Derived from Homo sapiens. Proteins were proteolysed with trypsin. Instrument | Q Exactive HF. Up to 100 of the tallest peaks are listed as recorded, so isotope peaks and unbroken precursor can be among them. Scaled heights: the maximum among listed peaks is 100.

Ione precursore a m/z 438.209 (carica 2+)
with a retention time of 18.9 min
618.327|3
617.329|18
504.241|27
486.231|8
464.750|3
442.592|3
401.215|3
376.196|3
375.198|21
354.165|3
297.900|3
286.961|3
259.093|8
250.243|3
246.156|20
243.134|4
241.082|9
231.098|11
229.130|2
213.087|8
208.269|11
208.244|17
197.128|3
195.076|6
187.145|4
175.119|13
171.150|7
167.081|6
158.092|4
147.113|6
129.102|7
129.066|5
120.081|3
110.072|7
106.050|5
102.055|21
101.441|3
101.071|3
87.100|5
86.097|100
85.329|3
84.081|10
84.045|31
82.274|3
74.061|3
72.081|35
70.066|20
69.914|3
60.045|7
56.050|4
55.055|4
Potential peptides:
#1 EELEEAR - confident, 98%
Modified residues: none
Explained intensity: 59%
Neutral mass: 874.403 Da
Order taken from the database: none
Fragment matches: L/I immonium 86.10, E-H2O immonium 84.05, y4 504.24, a1 102.06, y3 375.20, y2 246.16, y5 617.33, y1 175.12, a2 231.10, b2-H2O 241.08, y4-H2O 486.23, b2 259.09, L/I immonium M+1 87.10, EL internal 243.13, y1-NH3 158.09, y5 M+1 618.33, b3-H2O 354.17, y2-NH3 229.13